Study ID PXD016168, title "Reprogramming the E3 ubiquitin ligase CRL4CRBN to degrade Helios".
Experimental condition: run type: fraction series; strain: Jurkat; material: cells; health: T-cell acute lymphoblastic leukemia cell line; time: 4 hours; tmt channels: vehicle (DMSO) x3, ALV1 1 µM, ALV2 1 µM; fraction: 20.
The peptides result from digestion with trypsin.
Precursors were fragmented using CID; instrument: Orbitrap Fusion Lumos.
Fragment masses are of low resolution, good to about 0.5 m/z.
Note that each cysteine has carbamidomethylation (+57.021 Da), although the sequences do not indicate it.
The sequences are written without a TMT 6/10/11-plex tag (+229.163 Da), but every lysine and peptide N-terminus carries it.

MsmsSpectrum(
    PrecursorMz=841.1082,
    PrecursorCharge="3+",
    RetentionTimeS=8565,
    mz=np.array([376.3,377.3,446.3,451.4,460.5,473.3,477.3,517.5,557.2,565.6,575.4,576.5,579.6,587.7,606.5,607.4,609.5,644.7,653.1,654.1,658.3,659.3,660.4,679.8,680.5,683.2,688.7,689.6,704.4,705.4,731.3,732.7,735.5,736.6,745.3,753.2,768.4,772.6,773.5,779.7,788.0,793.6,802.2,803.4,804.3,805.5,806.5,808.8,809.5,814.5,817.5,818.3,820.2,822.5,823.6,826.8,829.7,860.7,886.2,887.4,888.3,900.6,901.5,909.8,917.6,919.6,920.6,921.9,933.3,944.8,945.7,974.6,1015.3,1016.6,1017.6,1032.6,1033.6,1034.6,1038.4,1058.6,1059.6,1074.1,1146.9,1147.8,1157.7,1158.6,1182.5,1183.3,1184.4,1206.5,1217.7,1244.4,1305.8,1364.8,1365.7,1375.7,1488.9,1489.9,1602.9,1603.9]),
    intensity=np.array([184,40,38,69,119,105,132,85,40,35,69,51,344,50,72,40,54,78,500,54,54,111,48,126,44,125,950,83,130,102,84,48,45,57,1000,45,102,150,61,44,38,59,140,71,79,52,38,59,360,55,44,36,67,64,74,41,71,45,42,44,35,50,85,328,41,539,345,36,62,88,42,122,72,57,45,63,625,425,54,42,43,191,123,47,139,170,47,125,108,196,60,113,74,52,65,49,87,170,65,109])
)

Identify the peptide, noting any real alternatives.
GAMAVIDGNVM[Oxidation]AINPSEETK
Assignment confidence: 99%

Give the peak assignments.
745.3 -> b13^2+; 688.7 -> b12^2+; 1033.6 -> y7; 919.6 -> y6; 653.1 -> b11^2+; 1034.6 -> y7 isotope; 920.6 -> y6 isotope; 579.6 -> b10^2+; 376.3 -> y1; 772.6 -> b6; 802.2 -> b14^2+; 1157.7 -> b10; 477.3 -> y2; 683.2 -> y10^2+; 460.5 -> y6^2+; 659.3 -> b5; 1488.9 -> b13; 517.5 -> y7^2+; 606.5 -> y3; 1602.9 -> b14; 822.5 -> y5; 773.5 -> b6 isotope; 1217.7 -> y9; 1016.6 -> y7-17; 1364.8 -> y10; 1375.7 -> b12; 660.4 -> b5 isotope; 1017.6 -> y7-17 isotope; 735.5 -> y4; 1058.6 -> b9; 377.3 -> y1 isotope

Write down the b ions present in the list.
b5, b6, b9, b10, b11, b12, b13 and b14.

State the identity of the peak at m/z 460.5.
The ion y6^2+ accounts for m/z 460.5: the last 6 residues (PSEETK), charge 2+.

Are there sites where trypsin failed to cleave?
None were missed.